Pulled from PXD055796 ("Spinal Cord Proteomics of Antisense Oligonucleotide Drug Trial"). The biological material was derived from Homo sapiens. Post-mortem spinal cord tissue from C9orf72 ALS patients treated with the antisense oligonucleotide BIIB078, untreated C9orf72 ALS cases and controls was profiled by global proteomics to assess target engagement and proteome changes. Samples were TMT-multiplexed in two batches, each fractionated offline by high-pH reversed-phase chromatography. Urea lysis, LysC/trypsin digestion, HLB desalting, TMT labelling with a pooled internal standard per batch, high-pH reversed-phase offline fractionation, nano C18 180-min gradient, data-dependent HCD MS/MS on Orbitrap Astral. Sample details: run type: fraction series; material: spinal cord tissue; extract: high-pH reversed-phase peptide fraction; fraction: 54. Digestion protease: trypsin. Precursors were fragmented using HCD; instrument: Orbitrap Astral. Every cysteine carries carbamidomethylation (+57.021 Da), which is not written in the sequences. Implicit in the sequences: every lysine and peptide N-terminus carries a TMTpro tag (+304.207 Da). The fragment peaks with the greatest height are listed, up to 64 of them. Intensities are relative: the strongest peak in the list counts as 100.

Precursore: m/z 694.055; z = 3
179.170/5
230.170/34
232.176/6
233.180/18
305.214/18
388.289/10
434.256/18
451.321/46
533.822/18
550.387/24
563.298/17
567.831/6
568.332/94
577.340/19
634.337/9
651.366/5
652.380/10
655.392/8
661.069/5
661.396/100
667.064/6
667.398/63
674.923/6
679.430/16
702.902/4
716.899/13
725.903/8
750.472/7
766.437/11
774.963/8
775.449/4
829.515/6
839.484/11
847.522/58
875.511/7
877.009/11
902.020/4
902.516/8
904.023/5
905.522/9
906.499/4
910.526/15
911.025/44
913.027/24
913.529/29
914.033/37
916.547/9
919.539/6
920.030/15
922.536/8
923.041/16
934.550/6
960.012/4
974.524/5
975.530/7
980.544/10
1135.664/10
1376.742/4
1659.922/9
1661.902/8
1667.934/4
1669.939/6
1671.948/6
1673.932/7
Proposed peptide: EEAKS[Phospho]PAEVK
Conf.: almost certain, 99%
Chemical formula: C70[13C]21H154N15[15N]6O30P
Theoretical neutral mass: 2079.1435 Da
Intensity explained: 48%
Source protein: Neurofilament heavy polypeptide (NEFH, P12036)
Taxon: Homo sapiens
Precursor neutral mass: 2079.143 Da
Ion assignments: 661.396 is parent-H3PO4+++, 568.332 is b5-H3PO4++, 847.522 is y5, 451.321 is y1, 550.387 is y2, 434.256 is b1, 533.822 is b4++, 305.214 is intact tag, 563.298 is b2, 679.430 is y3, 716.899 is b8-H3PO4++, 766.437 is b9-H3PO4++, 1135.664 is b5-H3PO4, 652.380 is b7-H3PO4++, 916.547 is y6-H3PO4, 634.337 is b3, 774.963 is y9-H3PO4++, 750.472 is y4, 674.923 is y7-H3PO4++, 829.515 is y5-H2O